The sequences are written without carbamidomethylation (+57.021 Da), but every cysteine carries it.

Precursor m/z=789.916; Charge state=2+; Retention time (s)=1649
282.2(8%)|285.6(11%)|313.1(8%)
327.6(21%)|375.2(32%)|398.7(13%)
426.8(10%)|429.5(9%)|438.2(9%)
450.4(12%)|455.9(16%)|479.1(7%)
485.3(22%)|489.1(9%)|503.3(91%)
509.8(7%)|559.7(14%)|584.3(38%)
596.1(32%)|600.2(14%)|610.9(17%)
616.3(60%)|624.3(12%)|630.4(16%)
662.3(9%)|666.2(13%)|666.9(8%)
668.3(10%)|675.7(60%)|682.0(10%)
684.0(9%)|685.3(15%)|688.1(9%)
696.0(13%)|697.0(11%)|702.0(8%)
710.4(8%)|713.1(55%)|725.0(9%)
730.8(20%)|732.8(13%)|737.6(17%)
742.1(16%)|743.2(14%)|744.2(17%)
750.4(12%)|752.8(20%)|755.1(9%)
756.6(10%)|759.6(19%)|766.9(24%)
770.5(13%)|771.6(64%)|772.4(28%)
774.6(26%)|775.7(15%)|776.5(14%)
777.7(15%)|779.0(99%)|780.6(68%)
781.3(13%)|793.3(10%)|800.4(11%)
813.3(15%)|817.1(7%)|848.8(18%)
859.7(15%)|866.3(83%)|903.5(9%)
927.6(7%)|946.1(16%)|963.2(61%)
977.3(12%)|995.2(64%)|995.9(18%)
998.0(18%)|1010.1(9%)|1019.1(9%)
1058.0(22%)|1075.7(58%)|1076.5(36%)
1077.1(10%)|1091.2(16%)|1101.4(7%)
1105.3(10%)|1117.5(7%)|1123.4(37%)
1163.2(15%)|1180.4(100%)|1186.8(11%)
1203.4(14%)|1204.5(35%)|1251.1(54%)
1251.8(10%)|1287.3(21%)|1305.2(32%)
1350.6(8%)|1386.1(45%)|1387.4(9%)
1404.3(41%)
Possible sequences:
#1 IDVAGQESYIQTVR (99%)
Modified residues: none | Elemental formula: C68H111N19O24 | Explained intensity: 38% | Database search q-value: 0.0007 | Source protein: DNA-binding response OmpR family regulator (C8U37_10722, A0A2T5ILF3) | Organism: Trichococcus patagoniensis | Measured neutral mass: 1577.817 Da | Residues whose order the peaks leave open: I1-D2, V3-A4, V13-R14
Identified fragments: 375.2 (y3), 438.2 (b5-18), 503.3 (y4), 584.3 (b6), 616.3 (y5), 675.7 (y12^2+), 713.1 (b7), 780.6 (precursor-18^2+), 800.4 (b8), 866.3 (y7), 963.2 (b9), 977.3 (y8-18), 995.2 (y8), 1123.4 (y9), 1180.4 (y10), 1204.5 (b11), 1305.2 (b12), 1350.6 (y12)

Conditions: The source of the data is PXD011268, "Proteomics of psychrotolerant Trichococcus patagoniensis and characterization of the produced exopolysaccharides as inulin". The sample was taken from Trichococcus patagoniensis. Cells lysed by French press; 40 µg protein run briefly on SDS gel, Coomassie stained, reduced and carbamidomethylated, cut into 4 slices, in-gel trypsin digestion; nanoLC–LTQ-Orbitrap XL MS/MS. The sample: strain: DSM 18806T; material: cells; treatment: growth at 0 °C; extract: French press lysate, in-gel tryptic digest; fraction: gel slice d. Enzyme: trypsin. The method of fragmentation was CID. Expect fragment mass errors of up to 0.5 m/z.